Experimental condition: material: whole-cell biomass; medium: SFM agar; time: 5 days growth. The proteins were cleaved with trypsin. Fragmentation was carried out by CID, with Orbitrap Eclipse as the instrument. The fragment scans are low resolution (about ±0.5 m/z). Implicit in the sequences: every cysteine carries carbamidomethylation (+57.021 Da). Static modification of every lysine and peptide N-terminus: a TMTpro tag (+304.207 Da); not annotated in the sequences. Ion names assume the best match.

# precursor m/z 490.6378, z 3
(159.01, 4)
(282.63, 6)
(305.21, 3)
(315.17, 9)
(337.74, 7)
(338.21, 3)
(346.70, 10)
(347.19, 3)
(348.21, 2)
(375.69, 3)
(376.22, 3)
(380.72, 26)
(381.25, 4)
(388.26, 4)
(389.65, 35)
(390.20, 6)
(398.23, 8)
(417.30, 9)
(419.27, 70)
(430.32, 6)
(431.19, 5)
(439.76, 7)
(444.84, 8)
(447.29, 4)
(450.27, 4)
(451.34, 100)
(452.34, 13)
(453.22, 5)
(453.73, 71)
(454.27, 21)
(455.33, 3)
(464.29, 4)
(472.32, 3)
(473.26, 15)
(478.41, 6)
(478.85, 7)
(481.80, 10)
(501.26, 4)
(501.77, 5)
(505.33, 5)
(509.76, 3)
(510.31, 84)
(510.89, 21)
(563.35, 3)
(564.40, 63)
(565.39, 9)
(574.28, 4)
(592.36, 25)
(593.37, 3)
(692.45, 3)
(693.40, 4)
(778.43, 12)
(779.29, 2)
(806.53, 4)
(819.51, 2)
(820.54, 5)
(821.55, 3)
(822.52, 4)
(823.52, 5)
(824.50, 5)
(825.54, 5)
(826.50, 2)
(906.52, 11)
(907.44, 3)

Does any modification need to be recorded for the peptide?
None to report.

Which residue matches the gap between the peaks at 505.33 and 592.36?
The gap comes to 87.03. The residue that fits is serine (S), residue mass 87.03.

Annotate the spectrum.
imm. W at 159.01, y3^2 at 346.70, b4-H2O^2 at 380.72, b4^2 at 389.65, y4^2 at 439.76, y1 at 451.34, y1+i at 452.34, b5^2 at 453.73, b2 at 505.33, b6^2 at 510.31, y2 at 564.40, y2+i at 565.39, b3 at 592.36, b3+i at 593.37, y3 at 692.45, b4 at 778.43, b4+i at 779.29, b5 at 906.52, b5+i at 907.44

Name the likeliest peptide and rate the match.
SLSWQLK, very strong